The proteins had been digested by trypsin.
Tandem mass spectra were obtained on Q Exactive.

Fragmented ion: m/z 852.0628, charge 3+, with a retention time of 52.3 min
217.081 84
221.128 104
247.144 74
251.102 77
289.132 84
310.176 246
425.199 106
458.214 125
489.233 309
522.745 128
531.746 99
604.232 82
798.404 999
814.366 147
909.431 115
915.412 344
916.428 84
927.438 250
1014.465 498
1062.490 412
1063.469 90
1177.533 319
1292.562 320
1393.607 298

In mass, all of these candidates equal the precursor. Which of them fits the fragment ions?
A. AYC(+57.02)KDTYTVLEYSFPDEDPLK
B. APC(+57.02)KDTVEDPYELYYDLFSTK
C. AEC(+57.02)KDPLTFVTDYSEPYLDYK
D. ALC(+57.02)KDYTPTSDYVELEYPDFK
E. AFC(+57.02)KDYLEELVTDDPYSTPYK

Choice C (AEC(+57.02)KDPLTFVTDYSEPYLDYK). Looking at matched b and y ions, we get 0 for A, 0 for B, 14 for C, 0 for D and 1 for E.

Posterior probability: 0.99
Interpreted peaks: 217.081 TD internal, 247.144 FV internal, 251.102 YS internal, 289.132 C(+57.02)K internal, 310.176 y2, 425.199 y3, 458.214 b8^2+, 489.233 PYLD internal, 522.745 b9-H2O^2+, 531.746 b9^2+, 604.232 b5, 798.404 y6, 814.366 b7, 909.431 y7-H2O, 915.412 b8, 927.438 y7, 1014.465 y8, 1062.490 b9, 1177.533 y9, 1292.562 y10, 1393.607 y11